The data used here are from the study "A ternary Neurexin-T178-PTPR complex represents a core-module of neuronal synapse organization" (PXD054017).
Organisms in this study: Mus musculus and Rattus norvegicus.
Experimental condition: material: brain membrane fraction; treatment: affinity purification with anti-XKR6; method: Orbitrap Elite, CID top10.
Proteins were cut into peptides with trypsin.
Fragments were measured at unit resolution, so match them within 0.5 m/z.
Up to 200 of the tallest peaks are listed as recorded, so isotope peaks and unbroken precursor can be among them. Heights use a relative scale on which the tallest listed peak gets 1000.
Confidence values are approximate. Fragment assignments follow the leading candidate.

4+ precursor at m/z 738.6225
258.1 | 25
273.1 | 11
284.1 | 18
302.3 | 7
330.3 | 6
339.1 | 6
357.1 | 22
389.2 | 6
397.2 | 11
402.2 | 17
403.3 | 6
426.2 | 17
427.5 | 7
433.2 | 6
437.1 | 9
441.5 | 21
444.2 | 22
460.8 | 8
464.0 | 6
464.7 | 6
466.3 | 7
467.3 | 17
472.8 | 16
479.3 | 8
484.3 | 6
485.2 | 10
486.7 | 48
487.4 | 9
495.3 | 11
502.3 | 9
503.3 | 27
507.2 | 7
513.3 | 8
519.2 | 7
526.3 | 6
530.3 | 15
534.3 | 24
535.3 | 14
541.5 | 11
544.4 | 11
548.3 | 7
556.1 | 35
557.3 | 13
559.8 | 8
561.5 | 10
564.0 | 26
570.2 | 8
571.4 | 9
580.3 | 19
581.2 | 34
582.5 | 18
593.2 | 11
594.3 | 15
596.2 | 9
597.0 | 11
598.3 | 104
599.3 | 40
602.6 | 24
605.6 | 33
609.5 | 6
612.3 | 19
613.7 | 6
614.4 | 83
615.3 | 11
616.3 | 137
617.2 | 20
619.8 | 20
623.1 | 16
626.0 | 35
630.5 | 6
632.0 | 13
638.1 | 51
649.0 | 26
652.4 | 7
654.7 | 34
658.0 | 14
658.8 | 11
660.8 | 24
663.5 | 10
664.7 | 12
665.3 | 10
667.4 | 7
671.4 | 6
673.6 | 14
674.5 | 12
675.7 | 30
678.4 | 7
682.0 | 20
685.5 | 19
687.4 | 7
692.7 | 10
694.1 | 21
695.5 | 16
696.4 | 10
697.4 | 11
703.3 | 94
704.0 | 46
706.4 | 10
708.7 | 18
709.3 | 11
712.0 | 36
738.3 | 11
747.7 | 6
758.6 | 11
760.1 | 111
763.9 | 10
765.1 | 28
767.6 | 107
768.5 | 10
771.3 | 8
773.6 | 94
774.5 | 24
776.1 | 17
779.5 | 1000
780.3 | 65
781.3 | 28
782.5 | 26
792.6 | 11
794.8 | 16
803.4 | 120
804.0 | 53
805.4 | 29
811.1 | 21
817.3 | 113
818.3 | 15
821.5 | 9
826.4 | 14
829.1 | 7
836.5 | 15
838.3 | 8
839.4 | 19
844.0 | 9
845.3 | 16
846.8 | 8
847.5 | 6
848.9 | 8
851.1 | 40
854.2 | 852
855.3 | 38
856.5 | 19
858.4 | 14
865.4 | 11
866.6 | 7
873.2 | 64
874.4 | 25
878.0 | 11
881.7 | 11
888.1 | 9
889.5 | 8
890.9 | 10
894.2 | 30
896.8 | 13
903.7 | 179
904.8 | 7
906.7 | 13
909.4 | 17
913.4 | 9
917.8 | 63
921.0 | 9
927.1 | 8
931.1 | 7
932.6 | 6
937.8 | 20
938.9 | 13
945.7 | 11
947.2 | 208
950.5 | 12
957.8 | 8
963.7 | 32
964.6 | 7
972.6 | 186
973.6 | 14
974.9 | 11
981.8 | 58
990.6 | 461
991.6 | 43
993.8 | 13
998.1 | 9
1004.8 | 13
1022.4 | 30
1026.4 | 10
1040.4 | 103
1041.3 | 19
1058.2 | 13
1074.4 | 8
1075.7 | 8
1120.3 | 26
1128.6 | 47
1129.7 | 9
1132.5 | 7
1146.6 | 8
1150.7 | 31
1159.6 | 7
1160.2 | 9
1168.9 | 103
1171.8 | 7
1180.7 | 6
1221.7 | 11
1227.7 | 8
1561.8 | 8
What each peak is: 779.5: y21+++; 854.2: y15++; 990.6: y18++; 947.2: y17++; 972.6: b9; 903.7: y16++; 616.3: b6; 803.4: y14++; 817.3: y7; 760.1: y13++; 598.3: b6-H2O; 1040.4: y19++; 1168.9: y21++; 773.6: y21-H2O+++ or b15++; 703.3: y12++; 873.2: b8; 503.3: b5; 1120.3: y20++; 874.4: b8 isotope; 534.3: y4; 617.2: b6 isotope; 818.3: y7 isotope; 973.6: b9 isotope
Shortlist:
1. NSAETLPC[Carbamidomethyl]VSSVTSLMSLAWVLASYHK (prob. 99%)
Monoisotopic mass: 2950.4569 Da; Mass error: +1.4 ppm; Matched intensity: 58%; Backbone bonds with an ion: 13 of 26